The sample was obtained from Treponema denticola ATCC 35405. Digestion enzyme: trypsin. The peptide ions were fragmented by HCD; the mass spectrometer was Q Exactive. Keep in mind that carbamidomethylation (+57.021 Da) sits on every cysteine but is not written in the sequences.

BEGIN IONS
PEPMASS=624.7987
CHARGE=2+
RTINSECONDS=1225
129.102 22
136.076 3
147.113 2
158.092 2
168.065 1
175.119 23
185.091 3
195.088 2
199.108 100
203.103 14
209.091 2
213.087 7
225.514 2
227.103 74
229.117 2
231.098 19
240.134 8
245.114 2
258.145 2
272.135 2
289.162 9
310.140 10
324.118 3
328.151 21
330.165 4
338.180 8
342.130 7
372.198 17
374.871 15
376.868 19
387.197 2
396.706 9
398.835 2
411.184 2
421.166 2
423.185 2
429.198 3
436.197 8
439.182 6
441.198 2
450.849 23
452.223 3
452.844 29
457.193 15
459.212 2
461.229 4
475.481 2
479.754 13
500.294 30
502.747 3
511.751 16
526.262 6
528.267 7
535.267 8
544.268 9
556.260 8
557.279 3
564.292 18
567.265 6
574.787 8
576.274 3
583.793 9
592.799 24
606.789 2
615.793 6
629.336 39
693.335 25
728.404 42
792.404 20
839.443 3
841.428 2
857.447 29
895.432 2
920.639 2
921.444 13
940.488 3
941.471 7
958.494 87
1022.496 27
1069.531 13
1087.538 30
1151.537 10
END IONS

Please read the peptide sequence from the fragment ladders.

The precursor sits at m/z 624.7987 with charge 2+, so the neutral mass is 1247.583 Da.

y series read C-terminus first; origin at water plus a proton (19.018):
y1 175.119: +156.101 = R
y2 289.162: +114.043 = N
y3 436.197: +147.035 = M(+15.99)
y4 564.292: +128.095 = K
y5 693.335: +129.043 = E
y6 792.404: +99.069 = V
y7 921.444: +129.040 = E
y8 1022.496: +101.052 = T
y9 1151.537: +129.041 = E
From the final y ion to the full peptide (MH+): 97.05 = P

From the N-terminus, the b series, with one proton (1.007) as its origin:
b2 227.103: +226.096 = a mass that would fit E + P
b3 328.151: +101.048 = T
b4 457.193: +129.042 = E
b5 556.260: +99.067 = V

So the match is PETEVEKM(ox)NR, and its mass works out to 1247.582 Da.

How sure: 99%
What each peak is:
y1	175.119
y2	289.162
y3	436.197
y4	564.292
y5	693.335
y6	792.404
y6^2+	396.706
y7	921.444
y7^2+	461.229
y8	1022.496
y8^2+	511.751
y9	1151.537
y9^2+	576.274
b2	227.103
b3	328.151
b4	457.193
b5	556.260
y1-17	158.092
y2-17	272.135
y3-64	372.198
y4-64	500.294
y5-64	629.336
y6-64	728.404
y7-64	857.447
y7-18^2+	452.223
y8-64	958.494
y8-64^2+	479.754
y8-18^2+	502.747
y9-64	1087.538
y9-18^2+	567.265
b2-18	209.091
b3-18	310.140
b4-18	439.182
a2	199.108
a4	429.198
a5	528.267
p-64^2+	592.799
p-18^2+	615.793
int. ET-28	203.103
int. ET-18	213.087
int. EV	229.117
int. ET	231.098
int. EK-18	240.134
int. EK	258.145
int. TEV	330.165
int. ETEV	459.212